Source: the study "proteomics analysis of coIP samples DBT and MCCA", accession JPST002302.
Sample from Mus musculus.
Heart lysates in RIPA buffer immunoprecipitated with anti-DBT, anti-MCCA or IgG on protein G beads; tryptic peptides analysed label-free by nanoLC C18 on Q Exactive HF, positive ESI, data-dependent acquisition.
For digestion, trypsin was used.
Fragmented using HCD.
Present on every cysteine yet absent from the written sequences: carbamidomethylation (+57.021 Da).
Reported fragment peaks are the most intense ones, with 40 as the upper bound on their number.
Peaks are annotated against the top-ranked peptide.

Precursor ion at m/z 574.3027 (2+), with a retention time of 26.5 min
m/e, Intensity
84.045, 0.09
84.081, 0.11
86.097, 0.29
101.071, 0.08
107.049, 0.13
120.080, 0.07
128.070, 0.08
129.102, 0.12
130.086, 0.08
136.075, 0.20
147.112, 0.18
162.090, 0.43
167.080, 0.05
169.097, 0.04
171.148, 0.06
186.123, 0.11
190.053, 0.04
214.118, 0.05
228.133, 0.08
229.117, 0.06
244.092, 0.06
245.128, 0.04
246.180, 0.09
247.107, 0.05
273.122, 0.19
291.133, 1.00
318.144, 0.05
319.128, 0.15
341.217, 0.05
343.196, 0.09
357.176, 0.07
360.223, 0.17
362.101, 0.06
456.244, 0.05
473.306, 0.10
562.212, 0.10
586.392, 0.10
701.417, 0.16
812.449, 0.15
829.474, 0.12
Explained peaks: 147.112 y1 +K, 246.180 y2 +V, 360.223 y3 +N, 473.306 y4 +L, 586.392 y5 +L, 701.417 y6 +D, 829.474 y7 +Q, 319.128 b2 +[Delta:H(2)C(2)]-EY, 562.212 b4 +QD, 129.102 y1-H2O, 130.086 y1-NH3, 343.196 y3-NH3, 812.449 y7-NH3, 128.070 a1, 291.133 a2, 186.123 NV-CO internal, 214.118 NV internal, 228.133 LN internal, 229.117 DL internal, 244.092 QD internal, 341.217 LLN internal, 357.176 QDL internal, 456.244 DLLN internal, 84.045 Imm-E-H2O, 84.081 Imm-K-NH3, 86.097 Imm-L/I, 101.071 Imm-Q, 136.075 Imm-Y
Interpretation: [Delta:H(2)C(2)]-EYQDLLNVK
Confidence: 0.90
Modifications: an acetaldehyde adduct on the N-terminus; Precursor error: -1.1 ppm; Matched intensity: 77%; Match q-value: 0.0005; Neutral mass: 1146.591 Da; Order not fixed by the main ion series: E1-Y2